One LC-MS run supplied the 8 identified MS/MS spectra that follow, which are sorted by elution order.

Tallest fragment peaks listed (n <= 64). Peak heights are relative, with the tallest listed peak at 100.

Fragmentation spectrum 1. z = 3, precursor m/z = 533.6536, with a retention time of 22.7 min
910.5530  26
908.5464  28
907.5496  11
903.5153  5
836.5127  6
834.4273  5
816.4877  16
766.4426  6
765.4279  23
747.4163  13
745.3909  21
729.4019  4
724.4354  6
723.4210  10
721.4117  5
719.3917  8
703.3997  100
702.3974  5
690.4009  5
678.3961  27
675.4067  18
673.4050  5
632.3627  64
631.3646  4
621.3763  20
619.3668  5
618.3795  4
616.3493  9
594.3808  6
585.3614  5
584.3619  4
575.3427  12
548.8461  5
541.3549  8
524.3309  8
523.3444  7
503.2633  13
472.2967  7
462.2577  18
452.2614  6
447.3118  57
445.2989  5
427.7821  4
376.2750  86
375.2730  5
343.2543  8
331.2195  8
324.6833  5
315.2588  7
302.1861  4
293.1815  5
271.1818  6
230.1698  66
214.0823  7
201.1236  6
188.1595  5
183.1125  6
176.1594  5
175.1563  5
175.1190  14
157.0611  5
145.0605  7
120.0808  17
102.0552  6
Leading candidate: [TMT6plex]-SADLEITVPIRR, strong, 90%
Peak labels: 102.0552 [immonium E] | 175.1190 [y1] | 230.1698 [cleaved tag] | 271.1818 [y4++] | 331.2195 [y2] | 427.7821 [y7++] | 503.2633 [b3] | 523.3444 [y4-H2O] | 524.3309 [y4-NH3] | 541.3549 [y4] | 548.8461 [y9++] | 616.3493 [b4] | 745.3909 [b5]

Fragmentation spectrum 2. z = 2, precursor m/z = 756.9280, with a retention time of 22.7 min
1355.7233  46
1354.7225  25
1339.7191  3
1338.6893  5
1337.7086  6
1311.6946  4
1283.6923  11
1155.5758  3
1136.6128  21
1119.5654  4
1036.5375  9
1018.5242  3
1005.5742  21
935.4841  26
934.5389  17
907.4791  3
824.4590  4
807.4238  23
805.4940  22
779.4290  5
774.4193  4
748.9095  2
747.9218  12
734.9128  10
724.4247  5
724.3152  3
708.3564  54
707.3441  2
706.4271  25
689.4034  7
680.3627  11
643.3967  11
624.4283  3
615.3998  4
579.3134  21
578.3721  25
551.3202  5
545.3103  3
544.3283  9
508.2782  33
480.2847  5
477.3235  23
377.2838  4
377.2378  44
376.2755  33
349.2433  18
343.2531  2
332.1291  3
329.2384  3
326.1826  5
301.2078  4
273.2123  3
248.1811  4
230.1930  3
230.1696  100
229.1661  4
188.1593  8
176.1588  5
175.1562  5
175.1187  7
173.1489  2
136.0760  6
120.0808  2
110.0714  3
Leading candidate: [TMT6plex]-FMAEVQTTK[TMT6plex], very strong, 99%
Peak labels: 120.0808 [immonium F] | 230.1696 [cleaved tag] | 332.1291 [int. MAE] | 349.2433 [a1] | 376.2755 [y1] | 377.2378 [b1] | 477.3235 [y2] | 480.2847 [a2] | 508.2782 [b2] | 551.3202 [a3] | 578.3721 [y3] | 579.3134 [b3] | 680.3627 [a4] | 689.4034 [y4-NH3] | 706.4271 [y4] | 708.3564 [b4] | 747.9218 [p-H2O++] | 779.4290 [a5] | 805.4940 [y5] | 807.4238 [b5] | 934.5389 [y6] | 935.4841 [b6] | 1005.5742 [y7] | 1018.5242 [b7-H2O] | 1036.5375 [b7] | 1119.5654 [b8-H2O] | 1136.6128 [y8]

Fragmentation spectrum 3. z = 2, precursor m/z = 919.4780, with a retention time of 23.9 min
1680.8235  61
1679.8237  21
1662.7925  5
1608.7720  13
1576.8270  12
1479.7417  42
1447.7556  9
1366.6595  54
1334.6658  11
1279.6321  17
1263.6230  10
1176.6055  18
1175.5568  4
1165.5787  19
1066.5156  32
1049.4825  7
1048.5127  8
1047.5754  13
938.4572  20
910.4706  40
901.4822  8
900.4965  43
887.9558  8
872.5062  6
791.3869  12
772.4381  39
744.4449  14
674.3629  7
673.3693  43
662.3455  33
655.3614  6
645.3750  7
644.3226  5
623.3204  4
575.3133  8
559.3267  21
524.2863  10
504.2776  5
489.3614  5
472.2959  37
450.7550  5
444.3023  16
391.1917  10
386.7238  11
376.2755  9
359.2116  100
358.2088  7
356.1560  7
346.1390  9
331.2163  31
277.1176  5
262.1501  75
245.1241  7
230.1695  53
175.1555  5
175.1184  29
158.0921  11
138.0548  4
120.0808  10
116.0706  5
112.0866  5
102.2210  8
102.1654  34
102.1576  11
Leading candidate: [TMT6plex]-EISNVQFESAIESR, very strong, 99%
Peak labels: 112.0866 [immonium R-NH3] | 120.0808 [immonium F] | 158.0921 [y1-NH3] | 175.1184 [y1] | 230.1695 [cleaved tag] | 245.1241 [y2-NH3] | 262.1501 [y2] | 277.1176 [int. FE] | 331.2163 [a1] | 359.2116 [b1] | 391.1917 [y3] | 444.3023 [a2] | 472.2959 [b2] | 504.2776 [y4] | 559.3267 [b3] | 575.3133 [y5] | 645.3750 [a4] | 655.3614 [b4-H2O] | 662.3455 [y6] | 673.3693 [b4] | 744.4449 [a5] | 772.4381 [b5] | 791.3869 [y7] | 872.5062 [a6] | 900.4965 [b6] | 910.4706 [p-H2O++] | 938.4572 [y8] | 1048.5127 [y9-H2O] | 1049.4825 [y9-NH3] | 1066.5156 [y9] | 1165.5787 [y10] | 1176.6055 [b8] | 1279.6321 [y11] | 1334.6658 [b10] | 1366.6595 [y12] | 1447.7556 [b11] | 1479.7417 [y13]

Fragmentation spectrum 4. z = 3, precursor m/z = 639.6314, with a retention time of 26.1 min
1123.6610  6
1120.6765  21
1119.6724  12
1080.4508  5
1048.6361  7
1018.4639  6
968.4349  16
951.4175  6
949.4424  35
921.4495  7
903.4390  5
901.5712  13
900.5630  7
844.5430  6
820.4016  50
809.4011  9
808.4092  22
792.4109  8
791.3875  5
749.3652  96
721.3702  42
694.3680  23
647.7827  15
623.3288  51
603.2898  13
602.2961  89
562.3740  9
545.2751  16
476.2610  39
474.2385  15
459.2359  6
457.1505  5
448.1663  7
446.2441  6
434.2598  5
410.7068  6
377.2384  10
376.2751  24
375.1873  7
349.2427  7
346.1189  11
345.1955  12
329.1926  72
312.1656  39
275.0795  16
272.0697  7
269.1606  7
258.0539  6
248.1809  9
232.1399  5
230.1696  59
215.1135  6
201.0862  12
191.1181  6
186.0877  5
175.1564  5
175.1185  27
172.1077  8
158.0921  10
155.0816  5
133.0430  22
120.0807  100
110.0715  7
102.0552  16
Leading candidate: [TMT6plex]-DEAGFAEC[Carbamidomethyl]NAFFPGR, very strong, 99%
Peak labels: 102.0552 [immonium E] | 120.0807 [immonium F] | 133.0430 [immonium C(cam)] | 155.0816 [int. PG] | 158.0921 [y1-NH3] | 175.1185 [y1] | 186.0877 [int. NA] | 201.0862 [int. EA] | 215.1135 [y2-NH3] | 230.1696 [cleaved tag] | 232.1399 [y2] | 275.0795 [int. C[Carbamidomethyl]N] | 312.1656 [y5++] | 329.1926 [y3] | 345.1955 [b1] | 346.1189 [int. C[Carbamidomethyl]NA] | 446.2441 [a2] | 459.2359 [y4-NH3] | 474.2385 [b2] | 476.2610 [y4] | 545.2751 [b3] | 602.2961 [b4] | 623.3288 [y5] | 694.3680 [y6] | 721.3702 [a5] | 749.3652 [b5] | 791.3875 [y7-NH3] | 792.4109 [a6] | 808.4092 [y7] | 820.4016 [b6] | 921.4495 [a7] | 949.4424 [b7] | 951.4175 [y8-NH3] | 968.4349 [y8] | 1080.4508 [y9-NH3]

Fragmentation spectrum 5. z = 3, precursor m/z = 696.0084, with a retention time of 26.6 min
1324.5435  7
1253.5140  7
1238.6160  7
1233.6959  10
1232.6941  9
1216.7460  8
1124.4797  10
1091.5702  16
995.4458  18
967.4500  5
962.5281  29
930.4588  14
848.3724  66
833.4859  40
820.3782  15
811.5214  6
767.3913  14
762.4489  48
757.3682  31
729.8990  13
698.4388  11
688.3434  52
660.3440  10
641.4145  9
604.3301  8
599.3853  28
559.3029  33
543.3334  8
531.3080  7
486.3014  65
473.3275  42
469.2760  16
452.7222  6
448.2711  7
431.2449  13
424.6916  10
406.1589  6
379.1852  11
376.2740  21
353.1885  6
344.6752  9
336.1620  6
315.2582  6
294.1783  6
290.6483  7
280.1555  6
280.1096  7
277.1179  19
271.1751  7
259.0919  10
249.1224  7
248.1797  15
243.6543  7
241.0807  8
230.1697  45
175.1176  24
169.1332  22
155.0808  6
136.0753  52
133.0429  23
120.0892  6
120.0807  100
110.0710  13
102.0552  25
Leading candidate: [TMT6plex]-SNQEC[Carbamidomethyl]FEEAYLPTLR, very strong, 99%
Peak labels: 102.0552 [immonium E] | 120.0807 [immonium F] | 133.0429 [immonium C(cam)] | 136.0753 [immonium Y] | 175.1176 [y1] | 230.1697 [cleaved tag] | 241.0807 [int. EE-H2O] | 243.6543 [y4++] | 249.1224 [int. FE-CO] | 259.0919 [int. EE] | 271.1751 [y2-NH3] | 277.1179 [int. FE] | 406.1589 [int. FEE] | 431.2449 [b2] | 469.2760 [y4-NH3] | 486.3014 [y4] | 531.3080 [a3] | 559.3029 [b3] | 599.3853 [y5] | 660.3440 [a4] | 688.3434 [b4] | 762.4489 [y6] | 820.3782 [a5] | 833.4859 [y7] | 848.3724 [b5] | 962.5281 [y8] | 967.4500 [a6] | 995.4458 [b6] | 1091.5702 [y9] | 1124.4797 [b7] | 1253.5140 [b8]

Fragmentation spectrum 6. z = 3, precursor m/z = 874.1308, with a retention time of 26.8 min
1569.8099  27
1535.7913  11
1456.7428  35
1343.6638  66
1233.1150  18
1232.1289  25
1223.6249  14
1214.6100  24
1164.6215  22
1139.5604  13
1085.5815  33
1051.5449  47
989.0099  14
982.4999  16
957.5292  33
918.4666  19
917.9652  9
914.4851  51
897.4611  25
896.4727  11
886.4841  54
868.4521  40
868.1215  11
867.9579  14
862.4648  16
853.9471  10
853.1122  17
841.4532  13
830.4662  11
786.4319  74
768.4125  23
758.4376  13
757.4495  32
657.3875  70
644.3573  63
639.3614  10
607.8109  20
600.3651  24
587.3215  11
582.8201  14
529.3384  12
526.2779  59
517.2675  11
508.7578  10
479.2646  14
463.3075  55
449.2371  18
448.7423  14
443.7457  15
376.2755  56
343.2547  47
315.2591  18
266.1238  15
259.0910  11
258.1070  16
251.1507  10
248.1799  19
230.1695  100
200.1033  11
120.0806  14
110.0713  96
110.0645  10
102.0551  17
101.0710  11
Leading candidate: [TMT6plex]-LWDLEAQEEILHQEGHSK[TMT6plex], very strong, 99%
Peak labels: 101.0710 [immonium Q] | 102.0551 [immonium E] | 110.0713 [immonium H] | 200.1033 [int. AQ] | 230.1695 [cleaved tag] | 251.1507 [int. LH] | 258.1070 [int. QE] | 259.0910 [int. EE] | 266.1238 [int. HQ] | 315.2591 [a1] | 343.2547 [b1] | 376.2755 [y1] | 448.7423 [y6-H2O++] | 449.2371 [y6-NH3++] | 463.3075 [y2] | 517.2675 [y7-H2O++] | 526.2779 [y7++] | 529.3384 [b2] | 582.8201 [y8++] | 600.3651 [y3] | 639.3614 [y9++] | 644.3573 [b3] | 657.3875 [y4] | 757.4495 [b4] | 768.4125 [y11++] | 786.4319 [y5] | 853.9471 [b12++] | 867.9579 [y13++] | 868.1215 [p-H2O+++] | 868.4521 [p-NH3+++] | 886.4841 [b5] | 896.4727 [y6-H2O] | 897.4611 [y6-NH3] | 914.4851 [y6] | 917.9652 [b13++] | 918.4666 [b13++ isotope] | 957.5292 [b6] | 982.4999 [b14++] | 989.0099 [y15++] | 1051.5449 [y7] | 1085.5815 [b7] | 1139.5604 [y17++] | 1164.6215 [y8] | 1214.6100 [b8] | 1343.6638 [b9] | 1456.7428 [b10] | 1535.7913 [y11] | 1569.8099 [b11]

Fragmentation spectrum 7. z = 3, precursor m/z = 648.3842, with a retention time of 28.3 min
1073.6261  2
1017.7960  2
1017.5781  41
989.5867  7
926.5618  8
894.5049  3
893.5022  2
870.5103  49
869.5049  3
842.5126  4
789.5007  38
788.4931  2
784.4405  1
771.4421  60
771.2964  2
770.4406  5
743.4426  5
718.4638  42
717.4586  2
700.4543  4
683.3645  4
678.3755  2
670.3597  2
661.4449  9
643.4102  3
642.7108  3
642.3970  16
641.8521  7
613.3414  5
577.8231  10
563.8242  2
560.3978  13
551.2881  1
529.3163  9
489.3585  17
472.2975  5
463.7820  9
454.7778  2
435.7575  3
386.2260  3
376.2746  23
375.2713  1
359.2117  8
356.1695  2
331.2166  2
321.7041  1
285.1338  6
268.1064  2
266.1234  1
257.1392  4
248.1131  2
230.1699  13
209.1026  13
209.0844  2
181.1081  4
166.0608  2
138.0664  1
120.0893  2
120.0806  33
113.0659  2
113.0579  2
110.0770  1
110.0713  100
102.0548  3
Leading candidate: [TMT6plex]-ELGLEVFHAGTALK[TMT6plex], very strong, 99%
Peak labels: 102.0548 [immonium E] | 110.0713 [immonium H] | 120.0806 [immonium F] | 181.1081 [int. HA-CO] | 209.1026 [int. HA] | 230.1699 [cleaved tag] | 257.1392 [int. FH-CO] | 266.1234 [int. HAG] | 285.1338 [int. FH] | 331.2166 [a1] | 356.1695 [int. FHA] | 359.2117 [b1] | 376.2746 [y1] | 454.7778 [y7-H2O++] | 463.7820 [y7++] | 472.2975 [b2] | 489.3585 [y2] | 529.3163 [b3] | 560.3978 [y3] | 577.8231 [b8++] | 613.3414 [b9++] | 641.8521 [b10++] | 642.3970 [b4] | 642.7108 [p-NH3+++] | 661.4449 [y4] | 683.3645 [b11-H2O++] | 700.4543 [y5-H2O] | 718.4638 [y5] | 743.4426 [a5] | 771.4421 [b5] | 784.4405 [b13++] | 789.5007 [y6] | 842.5126 [a6] | 870.5103 [b6] | 926.5618 [y7] | 989.5867 [a7] | 1017.5781 [b7] | 1073.6261 [y8]

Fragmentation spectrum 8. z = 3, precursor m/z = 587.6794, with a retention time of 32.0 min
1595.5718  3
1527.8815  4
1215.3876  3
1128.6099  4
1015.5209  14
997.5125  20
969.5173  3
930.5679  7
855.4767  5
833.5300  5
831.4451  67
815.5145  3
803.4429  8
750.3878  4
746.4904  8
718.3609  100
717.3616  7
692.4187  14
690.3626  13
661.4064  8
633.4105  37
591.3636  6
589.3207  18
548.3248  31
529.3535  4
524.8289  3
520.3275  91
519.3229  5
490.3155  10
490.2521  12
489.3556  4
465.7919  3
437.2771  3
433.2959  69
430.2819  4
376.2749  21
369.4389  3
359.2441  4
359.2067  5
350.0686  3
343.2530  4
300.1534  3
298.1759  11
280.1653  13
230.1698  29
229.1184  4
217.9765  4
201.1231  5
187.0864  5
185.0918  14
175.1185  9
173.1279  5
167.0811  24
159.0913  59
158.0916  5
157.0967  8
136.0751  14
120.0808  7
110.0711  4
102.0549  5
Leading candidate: [TMT6plex]-EMVEIPSLLSGK[TMT6plex], very strong, 99%
Peak labels: 102.0549 [immonium E] | 157.0967 [int. PS-CO] | 167.0811 [int. PS-H2O] | 173.1279 [int. SL-CO] | 185.0918 [int. PS] | 201.1231 [int. SL] | 229.1184 [int. VE] | 230.1698 [cleaved tag] | 280.1653 [int. IPS-H2O] | 298.1759 [int. IPS] | 359.2067 [b1] | 359.2441 [y1-NH3] | 376.2749 [y1] | 433.2959 [y2] | 465.7919 [y7++] | 490.2521 [b2] | 520.3275 [y3] | 589.3207 [b3] | 633.4105 [y4] | 690.3626 [a4] | 718.3609 [b4] | 746.4904 [y5] | 815.5145 [y6-H2O] | 831.4451 [b5] | 833.5300 [y6] | 930.5679 [y7] | 997.5125 [b7-H2O] | 1015.5209 [b7] | 1128.6099 [b8]

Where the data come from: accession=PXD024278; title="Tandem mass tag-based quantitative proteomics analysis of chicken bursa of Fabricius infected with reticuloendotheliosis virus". The sample is from Gallus gallus. Sample details: strain: specific-pathogen-free chicken; material: bursa of Fabricius; fraction: 5. The proteins had been digested by trypsin. Data were collected with HCD fragmentation on Q Exactive Plus.